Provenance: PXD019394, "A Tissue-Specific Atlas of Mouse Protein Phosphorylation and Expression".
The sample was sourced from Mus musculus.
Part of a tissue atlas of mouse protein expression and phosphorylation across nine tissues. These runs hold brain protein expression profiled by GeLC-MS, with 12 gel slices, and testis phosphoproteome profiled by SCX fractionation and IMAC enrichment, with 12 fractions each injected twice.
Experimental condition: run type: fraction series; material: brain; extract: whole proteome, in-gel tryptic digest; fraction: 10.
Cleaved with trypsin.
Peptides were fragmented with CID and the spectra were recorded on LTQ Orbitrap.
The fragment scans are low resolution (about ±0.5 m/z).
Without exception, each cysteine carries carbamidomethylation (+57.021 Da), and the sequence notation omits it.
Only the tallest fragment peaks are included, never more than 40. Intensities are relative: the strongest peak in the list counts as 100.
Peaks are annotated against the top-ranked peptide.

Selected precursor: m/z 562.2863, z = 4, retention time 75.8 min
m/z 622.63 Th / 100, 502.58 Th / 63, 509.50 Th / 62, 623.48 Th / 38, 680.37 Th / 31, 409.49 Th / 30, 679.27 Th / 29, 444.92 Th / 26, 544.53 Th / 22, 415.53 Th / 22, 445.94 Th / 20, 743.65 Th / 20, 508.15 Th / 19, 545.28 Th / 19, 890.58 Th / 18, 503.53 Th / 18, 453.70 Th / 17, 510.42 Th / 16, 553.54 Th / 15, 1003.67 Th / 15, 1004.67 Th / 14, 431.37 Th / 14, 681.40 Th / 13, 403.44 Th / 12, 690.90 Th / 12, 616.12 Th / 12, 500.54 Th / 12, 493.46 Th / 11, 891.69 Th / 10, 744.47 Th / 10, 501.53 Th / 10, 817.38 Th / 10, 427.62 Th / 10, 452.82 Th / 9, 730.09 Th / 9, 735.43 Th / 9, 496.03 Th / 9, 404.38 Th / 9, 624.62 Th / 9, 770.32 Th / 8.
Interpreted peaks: y7^2+ or y11-18^3+ at 409.49, y8^2+ at 444.92, b8^2+ at 502.58, y9^2+ at 509.50, y11^2+ at 622.63, y5 at 623.48, y5 13C at 624.62, y12^2+ at 679.27, y13^2+ at 743.65, b7 at 890.58, b7 13C at 891.69, b8 at 1003.67
Shortlist:
1) LFHSFEELLLEAHGDYGLR | near certain
Modified residues: none | Elemental formula: C104H152N26O30 | Matched intensity: 52% | Protein: RWD domain-containing protein 2A (Rwdd2a, Q9D9S3) | Measured neutral mass: 2245.116 Da | Order taken from the database: L1-E6, A12-G14, D15-R19